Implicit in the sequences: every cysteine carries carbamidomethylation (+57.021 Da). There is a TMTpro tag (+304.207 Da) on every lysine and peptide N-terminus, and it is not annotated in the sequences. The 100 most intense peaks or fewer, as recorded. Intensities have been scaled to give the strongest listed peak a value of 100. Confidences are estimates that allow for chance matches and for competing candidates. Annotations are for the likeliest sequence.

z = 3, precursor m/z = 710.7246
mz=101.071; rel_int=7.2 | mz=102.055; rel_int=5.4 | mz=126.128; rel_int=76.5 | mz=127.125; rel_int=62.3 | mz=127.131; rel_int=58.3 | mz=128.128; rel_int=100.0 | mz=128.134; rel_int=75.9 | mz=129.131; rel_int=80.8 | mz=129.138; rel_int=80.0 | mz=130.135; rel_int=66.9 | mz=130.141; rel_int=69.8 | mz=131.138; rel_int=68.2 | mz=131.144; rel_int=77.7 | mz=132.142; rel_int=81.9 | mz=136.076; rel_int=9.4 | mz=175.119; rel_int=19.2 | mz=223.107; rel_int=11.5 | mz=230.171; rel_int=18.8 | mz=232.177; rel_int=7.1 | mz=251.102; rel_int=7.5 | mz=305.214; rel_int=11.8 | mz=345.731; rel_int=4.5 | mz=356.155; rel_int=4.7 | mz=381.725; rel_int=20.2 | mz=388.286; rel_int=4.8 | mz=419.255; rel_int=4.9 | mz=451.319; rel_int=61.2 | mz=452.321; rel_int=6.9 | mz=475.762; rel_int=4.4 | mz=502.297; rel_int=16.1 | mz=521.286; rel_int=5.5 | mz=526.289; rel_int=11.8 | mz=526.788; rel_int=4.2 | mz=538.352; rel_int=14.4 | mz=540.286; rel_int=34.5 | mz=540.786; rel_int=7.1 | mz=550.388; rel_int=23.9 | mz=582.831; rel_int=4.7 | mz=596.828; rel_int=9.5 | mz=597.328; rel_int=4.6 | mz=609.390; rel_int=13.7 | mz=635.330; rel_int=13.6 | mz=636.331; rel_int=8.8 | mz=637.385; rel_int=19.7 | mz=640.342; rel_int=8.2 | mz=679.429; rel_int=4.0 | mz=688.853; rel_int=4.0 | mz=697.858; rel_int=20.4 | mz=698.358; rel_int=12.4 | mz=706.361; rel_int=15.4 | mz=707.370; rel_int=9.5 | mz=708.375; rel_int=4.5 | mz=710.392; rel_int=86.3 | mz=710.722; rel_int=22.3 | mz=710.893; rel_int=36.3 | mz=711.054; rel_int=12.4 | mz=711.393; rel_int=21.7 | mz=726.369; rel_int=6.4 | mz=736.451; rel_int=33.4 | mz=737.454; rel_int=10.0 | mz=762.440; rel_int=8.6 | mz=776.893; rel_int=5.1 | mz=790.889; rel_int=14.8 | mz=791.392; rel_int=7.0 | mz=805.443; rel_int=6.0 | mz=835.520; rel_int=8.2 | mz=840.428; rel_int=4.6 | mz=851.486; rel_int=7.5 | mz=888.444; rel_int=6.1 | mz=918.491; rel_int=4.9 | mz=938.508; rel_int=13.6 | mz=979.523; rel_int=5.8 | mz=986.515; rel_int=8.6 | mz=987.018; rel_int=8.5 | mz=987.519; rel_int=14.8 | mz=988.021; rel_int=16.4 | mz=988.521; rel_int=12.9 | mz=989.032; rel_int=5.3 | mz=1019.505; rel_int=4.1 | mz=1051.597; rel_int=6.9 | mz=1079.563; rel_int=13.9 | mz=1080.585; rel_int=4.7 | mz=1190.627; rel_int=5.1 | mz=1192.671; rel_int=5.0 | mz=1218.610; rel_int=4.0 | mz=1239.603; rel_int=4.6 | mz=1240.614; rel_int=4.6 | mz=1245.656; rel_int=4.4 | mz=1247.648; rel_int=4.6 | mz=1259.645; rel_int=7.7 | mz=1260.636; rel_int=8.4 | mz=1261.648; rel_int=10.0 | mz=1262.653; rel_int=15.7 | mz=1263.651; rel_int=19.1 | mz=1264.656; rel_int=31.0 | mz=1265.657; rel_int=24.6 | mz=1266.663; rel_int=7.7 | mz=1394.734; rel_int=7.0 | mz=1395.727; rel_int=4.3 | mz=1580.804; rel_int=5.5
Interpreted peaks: 102.055 -> imm E, 126.128 -> reporter ion, 127.125 -> reporter ion, 127.131 -> reporter ion, 128.128 -> reporter ion, 128.134 -> reporter ion, 129.131 -> reporter ion, 129.138 -> reporter ion, 130.135 -> reporter ion, 130.141 -> reporter ion, 131.138 -> reporter ion, 131.144 -> reporter ion, 132.142 -> reporter ion, 305.214 -> cleaved tag, 381.725 -> b4^2, 451.319 -> y1, 452.321 -> y1 iso1, 475.762 -> b6^2, 540.286 -> b7^2, 540.786 -> b7^2 iso1, 550.388 -> y2, 596.828 -> b8^2, 597.328 -> b8^2 iso1, 640.342 -> b9^2, 679.429 -> y3, 688.853 -> b10-H2O^2, 697.858 -> b10^2, 698.358 -> b10^2 iso1, 710.722 -> parent^3, 711.054 -> parent^3 iso1, 711.393 -> parent^3 iso2, 726.369 -> b11^2, 736.451 -> y4, 737.454 -> y4 iso1, 762.440 -> b4, 776.893 -> y12-H2O^2, 790.889 -> b12^2, 791.392 -> b12^2 iso1, 840.428 -> b13^2, 851.486 -> y5, 938.508 -> y6, 1051.597 -> y7, 1079.563 -> b7, 1262.653 -> b9-NH3, 1263.651 -> b9-NH3 iso1
Call: RVSDTSELSDGEVK [0.99]
Chemical formula: C77[13C]14H154N20[15N]4O33
Calculated monoisotopic mass: 2129.1461 Da
Mass error: +2.7 ppm
Share of listed intensity explained: 69%
Neutral mass: 2129.152 Da
Residues the ladder does not order: R1-D4, T5-S6
Probably mixed in: NISSPDEVVR (2+, m/z 710.39): 175.119 -> y1, 502.297 -> y4, 888.444 -> y8, 918.491 -> b6, 1245.656 -> b9

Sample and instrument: Biological source: Arabidopsis thaliana. Sample conditions: material: seedlings; medium: MS solid medium. The proteins had been digested by trypsin. For these measurements the instrument was Q Exactive HF and fragmentation was done by HCD.